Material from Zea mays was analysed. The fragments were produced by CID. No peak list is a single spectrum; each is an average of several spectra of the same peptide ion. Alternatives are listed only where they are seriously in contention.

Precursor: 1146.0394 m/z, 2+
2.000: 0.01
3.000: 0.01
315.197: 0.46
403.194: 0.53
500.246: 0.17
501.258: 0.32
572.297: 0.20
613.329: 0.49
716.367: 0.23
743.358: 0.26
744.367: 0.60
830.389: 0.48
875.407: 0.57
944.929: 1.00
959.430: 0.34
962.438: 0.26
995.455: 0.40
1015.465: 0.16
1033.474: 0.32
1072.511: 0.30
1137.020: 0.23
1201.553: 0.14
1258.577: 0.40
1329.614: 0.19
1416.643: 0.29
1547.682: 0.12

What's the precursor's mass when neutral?
2290.064 Da [(m/z − 1.00728) × 2].

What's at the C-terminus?
Lysine, K.

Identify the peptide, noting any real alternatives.
#1 MGITPIMMSAGELESGNAGEPAK - 99%

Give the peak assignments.
315.197 y3
403.194 b4
500.246 b5
501.258 y5
572.297 y6
613.329 b6
716.367 a7
743.358 y8
744.367 b7
830.389 y9
875.407 b8
944.929 y19 2+
959.430 y10
962.438 b9
995.455 y20 2+
1015.465 b10-H2O
1033.474 b10
1072.511 y11
1137.020 prec-H2O 2+
1201.553 y12
1258.577 y13
1329.614 y14
1416.643 y15
1547.682 y16

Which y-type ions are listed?
y3, y5, y6, y8, y9, y10, y11, y12, y13, y14, y15, y16, y19 and y20.

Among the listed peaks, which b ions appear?
b4, b5, b6, b7, b8, b9 and b10.